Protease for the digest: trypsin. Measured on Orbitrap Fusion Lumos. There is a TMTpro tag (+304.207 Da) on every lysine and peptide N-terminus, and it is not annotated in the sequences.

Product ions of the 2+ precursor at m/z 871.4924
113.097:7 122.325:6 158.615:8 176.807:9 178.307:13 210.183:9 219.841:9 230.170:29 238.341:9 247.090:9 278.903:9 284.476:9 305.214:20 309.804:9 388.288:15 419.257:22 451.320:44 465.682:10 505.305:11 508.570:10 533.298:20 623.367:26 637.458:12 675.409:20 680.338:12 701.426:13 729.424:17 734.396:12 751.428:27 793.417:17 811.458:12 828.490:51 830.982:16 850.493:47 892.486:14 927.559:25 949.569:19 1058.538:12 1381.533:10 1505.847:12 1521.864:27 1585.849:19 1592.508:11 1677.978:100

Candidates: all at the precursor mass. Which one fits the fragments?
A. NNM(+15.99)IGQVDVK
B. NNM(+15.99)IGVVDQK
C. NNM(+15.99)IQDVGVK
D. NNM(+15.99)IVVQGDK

D fits best. Looking at matched b and y ions, we get 6 for A, 6 for B, 6 for C and 10 for D.

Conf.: 99%
Annotation: {"828.49": "b5-64", "850.49": "y5", "451.32": "y1", "751.43": "y4", "623.37": "y3", "927.56": "b6-64", "419.26": "b1", "305.21": "tag ion", "533.30": "b2", "949.57": "y6", "729.42": "b4-64", "793.42": "b4", "892.49": "b5", "734.40": "y4-17", "680.34": "b3", "505.31": "a2"}